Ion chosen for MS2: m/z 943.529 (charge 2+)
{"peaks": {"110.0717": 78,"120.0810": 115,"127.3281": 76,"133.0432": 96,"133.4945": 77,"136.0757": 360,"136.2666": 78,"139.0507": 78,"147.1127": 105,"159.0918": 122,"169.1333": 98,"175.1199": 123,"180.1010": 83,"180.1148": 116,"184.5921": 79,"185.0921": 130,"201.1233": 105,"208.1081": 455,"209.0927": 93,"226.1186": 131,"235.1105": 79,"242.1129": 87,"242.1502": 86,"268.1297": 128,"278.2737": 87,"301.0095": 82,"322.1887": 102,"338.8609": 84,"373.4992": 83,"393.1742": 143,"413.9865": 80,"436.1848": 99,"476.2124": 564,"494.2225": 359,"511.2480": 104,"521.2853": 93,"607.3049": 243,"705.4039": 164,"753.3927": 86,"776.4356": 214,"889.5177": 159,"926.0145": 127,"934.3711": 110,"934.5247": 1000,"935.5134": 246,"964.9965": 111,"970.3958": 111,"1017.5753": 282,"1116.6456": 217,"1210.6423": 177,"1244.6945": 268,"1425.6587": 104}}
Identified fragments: 175.1199 (y1), 322.1887 (y2), 521.2853 (y4), 705.4039 (y6), 776.4356 (y7), 889.5177 (y8), 1017.5753 (y9), 1116.6456 (y10), 1244.6945 (y11), 226.1186 (b2), 208.1081 (b2-H2O), 209.0927 (b2-NH3), 511.2480 (b5-H2O), 753.3927 (b7-NH3), 934.5247 (p-H2O++), 242.1502 (internal LQ), 120.0810 (F immonium)
What it could be: {"QPTTTLQVQLAAIQAFR": "99%"}
Chemical formula: C84H140N24O25; Bond coverage: 10 of 16; Protein match: Apolipoprotein B-100 (LOC106571178, A0A1S3M854); Protein positions: 506-522; Observed mass: 1885.043 Da

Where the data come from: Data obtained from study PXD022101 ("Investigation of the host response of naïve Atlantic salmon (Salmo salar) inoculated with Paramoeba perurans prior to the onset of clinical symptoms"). Sample from Salmo salar. Sample details: material: blood serum. The proteins underwent trypsin digestion. Note that the data were acquired on Q Exactive with HCD fragmentation.